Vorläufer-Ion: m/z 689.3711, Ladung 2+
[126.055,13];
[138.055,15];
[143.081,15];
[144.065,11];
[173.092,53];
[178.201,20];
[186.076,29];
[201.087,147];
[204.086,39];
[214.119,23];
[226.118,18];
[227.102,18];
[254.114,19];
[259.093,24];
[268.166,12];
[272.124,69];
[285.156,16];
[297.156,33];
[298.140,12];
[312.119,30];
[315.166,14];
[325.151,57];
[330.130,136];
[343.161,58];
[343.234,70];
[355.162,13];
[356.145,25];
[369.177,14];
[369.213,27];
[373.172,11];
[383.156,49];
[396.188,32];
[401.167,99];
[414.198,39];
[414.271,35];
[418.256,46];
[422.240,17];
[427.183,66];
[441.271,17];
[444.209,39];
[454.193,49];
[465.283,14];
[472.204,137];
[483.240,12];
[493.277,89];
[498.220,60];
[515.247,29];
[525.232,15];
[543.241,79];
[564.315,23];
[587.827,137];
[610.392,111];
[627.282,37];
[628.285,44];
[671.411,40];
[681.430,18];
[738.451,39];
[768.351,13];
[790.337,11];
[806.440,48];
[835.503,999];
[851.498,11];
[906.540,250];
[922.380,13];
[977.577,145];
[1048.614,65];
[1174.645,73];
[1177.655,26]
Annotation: 343.23 y3 +PVK | 414.27 y4 +A | 610.39 y6 +PV | 681.43 y7 +A | 738.45 y8 +G | 835.50 y9 +P | 418.26 y9^2+ | 906.54 y10 +A | 977.58 y11 +A | 1048.61 y12 +A | 1177.66 y13 +E | 201.09 b2 +AE | 330.13 b3 +E | 401.17 b4 +A | 472.20 b5 +A | 543.24 b6 +A | 768.35 b9 +PGA | 312.12 b3-H2O | 383.16 b4-H2O | 454.19 b5-H2O | 525.23 b6-H2O | 173.09 a2 | 373.17 a4 | 444.21 a5 | 515.25 a6 | 143.08 AA internal | 214.12 AAA internal | 226.12 APG internal | 254.11 EAA-H2O internal | 259.09 EE internal | 268.17 APV internal | 272.12 EAA internal | 297.16 AAPG internal | 343.16 EAAA internal | 422.24 PGAPV internal | 493.28 PGAPVA internal
Proposed peptide: AEEAAAPGAPVAPVK (0.99)
Modifications: none | Molecular formula: C61H100N16O20 | Explained intensity: 75% | Backbone bonds with an ion: 10 of 14 | Observed mass: 1376.728 Da | Residues the ladder does not order: A1-E2, P10-V11, P13-K15

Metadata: Species of origin: Physcomitrium patens. Sample conditions: material: gametophore; extract: endogenous peptides. Proteolytic digestion was not part of the sample preparation. Fragmentation by HCD; spectra measured on Q Exactive HF.